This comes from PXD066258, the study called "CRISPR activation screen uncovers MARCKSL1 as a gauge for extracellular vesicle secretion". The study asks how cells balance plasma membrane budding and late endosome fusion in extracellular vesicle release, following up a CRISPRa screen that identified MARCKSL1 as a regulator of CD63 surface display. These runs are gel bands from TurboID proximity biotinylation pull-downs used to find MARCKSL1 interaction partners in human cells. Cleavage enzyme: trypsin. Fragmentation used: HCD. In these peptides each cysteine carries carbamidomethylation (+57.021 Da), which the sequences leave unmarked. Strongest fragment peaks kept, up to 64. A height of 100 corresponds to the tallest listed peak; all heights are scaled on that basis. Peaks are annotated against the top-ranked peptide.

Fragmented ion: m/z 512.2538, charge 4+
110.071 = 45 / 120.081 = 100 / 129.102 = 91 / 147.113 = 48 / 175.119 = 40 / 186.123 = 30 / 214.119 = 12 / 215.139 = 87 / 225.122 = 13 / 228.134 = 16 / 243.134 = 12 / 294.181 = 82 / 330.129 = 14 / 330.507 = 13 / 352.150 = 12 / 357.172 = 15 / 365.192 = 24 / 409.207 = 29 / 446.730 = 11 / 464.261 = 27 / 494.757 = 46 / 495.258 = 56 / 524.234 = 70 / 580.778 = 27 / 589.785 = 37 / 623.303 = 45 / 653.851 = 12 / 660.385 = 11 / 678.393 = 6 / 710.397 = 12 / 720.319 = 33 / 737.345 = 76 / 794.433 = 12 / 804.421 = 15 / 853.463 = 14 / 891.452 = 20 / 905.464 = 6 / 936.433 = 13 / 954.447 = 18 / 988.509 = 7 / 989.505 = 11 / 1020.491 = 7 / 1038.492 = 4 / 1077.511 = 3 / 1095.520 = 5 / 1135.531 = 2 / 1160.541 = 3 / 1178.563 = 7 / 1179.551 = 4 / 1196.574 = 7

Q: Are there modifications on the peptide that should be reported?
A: None to report.

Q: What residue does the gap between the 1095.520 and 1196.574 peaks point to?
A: It works out to 101.054, which fits threonine (T) (residue mass 101.048).

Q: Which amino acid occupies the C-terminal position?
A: Lysine (K).

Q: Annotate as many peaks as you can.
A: y1 +K (147.113) | y2 +F (294.181) | y3 +D (409.207) | y4 +D (524.234) | y5 +V (623.303) | y6 +N (737.345) | b2 +EI (243.134) | b6 (678.393) | b10 (1095.520) | b11 +T (1196.574) | y1-H2O (129.102) | y6-NH3 (720.319) | b2-H2O (225.122) | b6-H2O (660.385) | b8-H2O (905.464) | b9-H2O (1020.491) | b10-H2O (1077.511) | b11-H2O (1178.563) | b11-NH3 (1179.551) | b11-H2O++ (589.785) | a2 (215.139) | internal GK (186.123) | internal NV (214.119) | internal IN (228.134) | internal VDD (330.129) | internal HIN (365.192) | imm(H) (110.071) | imm(F) (120.081)

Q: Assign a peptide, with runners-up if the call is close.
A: EIGKHINMDGTINVDDFK
How sure: 0.99

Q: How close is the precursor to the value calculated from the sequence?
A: Calculated m/z 512.2545 implies an error of -1.3 ppm.

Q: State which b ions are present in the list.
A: b2, b6, b10 and b11.

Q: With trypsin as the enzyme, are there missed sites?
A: Uncut after K4; total 1.

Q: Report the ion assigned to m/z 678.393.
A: Assignment for m/z 678.393: b6, i.e. the first 6 residues (EIGKHI), charge 1+.